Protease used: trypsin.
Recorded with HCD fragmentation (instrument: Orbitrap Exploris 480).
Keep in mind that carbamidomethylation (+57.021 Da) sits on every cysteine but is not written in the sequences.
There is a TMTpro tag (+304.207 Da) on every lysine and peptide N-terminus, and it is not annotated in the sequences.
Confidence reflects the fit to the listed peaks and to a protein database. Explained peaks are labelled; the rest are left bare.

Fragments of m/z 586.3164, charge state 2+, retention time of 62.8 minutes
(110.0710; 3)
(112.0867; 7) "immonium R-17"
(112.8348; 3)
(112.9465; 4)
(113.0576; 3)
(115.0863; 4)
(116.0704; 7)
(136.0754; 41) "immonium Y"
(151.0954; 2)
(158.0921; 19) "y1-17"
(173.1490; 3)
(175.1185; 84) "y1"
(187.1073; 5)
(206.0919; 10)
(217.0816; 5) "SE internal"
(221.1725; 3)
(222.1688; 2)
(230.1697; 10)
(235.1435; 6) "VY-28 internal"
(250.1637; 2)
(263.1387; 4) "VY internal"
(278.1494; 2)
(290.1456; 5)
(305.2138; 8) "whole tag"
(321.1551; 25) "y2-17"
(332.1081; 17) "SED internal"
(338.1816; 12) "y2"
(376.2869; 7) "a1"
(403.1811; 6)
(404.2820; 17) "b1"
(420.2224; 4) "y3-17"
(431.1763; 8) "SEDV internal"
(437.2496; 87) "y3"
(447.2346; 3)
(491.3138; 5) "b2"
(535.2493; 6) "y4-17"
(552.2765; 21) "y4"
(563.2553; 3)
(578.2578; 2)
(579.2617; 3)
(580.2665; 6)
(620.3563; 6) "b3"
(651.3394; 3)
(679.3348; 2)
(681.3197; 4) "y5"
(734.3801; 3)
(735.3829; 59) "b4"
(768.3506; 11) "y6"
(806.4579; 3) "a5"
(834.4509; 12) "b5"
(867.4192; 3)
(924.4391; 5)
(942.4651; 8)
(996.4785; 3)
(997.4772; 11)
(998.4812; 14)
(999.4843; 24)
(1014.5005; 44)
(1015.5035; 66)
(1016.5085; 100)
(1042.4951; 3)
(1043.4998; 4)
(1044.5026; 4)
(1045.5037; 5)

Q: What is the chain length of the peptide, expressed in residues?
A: 7 residues in total.

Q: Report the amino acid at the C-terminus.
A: R (arginine).

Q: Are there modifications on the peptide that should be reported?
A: Nope.

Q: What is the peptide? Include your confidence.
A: VSEDVYR
Confidence in the match: near certain